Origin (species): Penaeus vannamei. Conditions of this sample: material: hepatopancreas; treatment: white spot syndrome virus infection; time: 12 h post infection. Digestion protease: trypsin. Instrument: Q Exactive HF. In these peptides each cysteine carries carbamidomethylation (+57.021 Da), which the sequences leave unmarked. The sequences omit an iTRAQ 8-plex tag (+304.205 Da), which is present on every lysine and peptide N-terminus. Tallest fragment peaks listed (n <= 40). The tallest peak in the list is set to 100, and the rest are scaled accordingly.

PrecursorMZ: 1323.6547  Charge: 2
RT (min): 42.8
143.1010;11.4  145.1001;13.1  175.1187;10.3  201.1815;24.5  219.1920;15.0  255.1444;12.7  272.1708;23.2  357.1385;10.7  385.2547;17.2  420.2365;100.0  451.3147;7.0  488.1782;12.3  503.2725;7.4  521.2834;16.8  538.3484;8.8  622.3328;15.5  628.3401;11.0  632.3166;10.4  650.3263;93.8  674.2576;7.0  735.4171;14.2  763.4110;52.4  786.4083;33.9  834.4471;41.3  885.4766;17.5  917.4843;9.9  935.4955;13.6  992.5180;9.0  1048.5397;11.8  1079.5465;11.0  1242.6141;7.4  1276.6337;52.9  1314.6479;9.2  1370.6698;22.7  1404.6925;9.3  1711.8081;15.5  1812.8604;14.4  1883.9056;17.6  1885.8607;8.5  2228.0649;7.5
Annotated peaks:
y1: 175.1187
y2-NH3: 255.1444
y2: 272.1708
y3: 385.2547
b1: 420.2365
b2-H2O: 503.2725
b2: 521.2834
a3: 622.3328
y6: 628.3401
b3-H2O: 632.3166
b3: 650.3263
a4: 735.4171
b4: 763.4110
y8: 786.4083
b5: 834.4471
y9: 885.4766
b6-H2O: 917.4843
b6: 935.4955
b7: 992.5180
y10: 1048.5397
b8: 1079.5465
b9: 1242.6141
y12: 1276.6337
precursor-H2O++: 1314.6479
b10: 1370.6698
y13: 1404.6925
y16: 1711.8081
y17: 1812.8604
y18: 1883.9056
Best hit: DTEIATGSYQPMYVGTGGELPR (prob. 99%)
Modifications: only the fixed ones | Molecular formula: C108[13C]7H180N29[15N]O39S | Mass error: -0.1 ppm | Bonds covered: 17 of 21 | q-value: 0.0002 | Observed mass: 2645.295 Da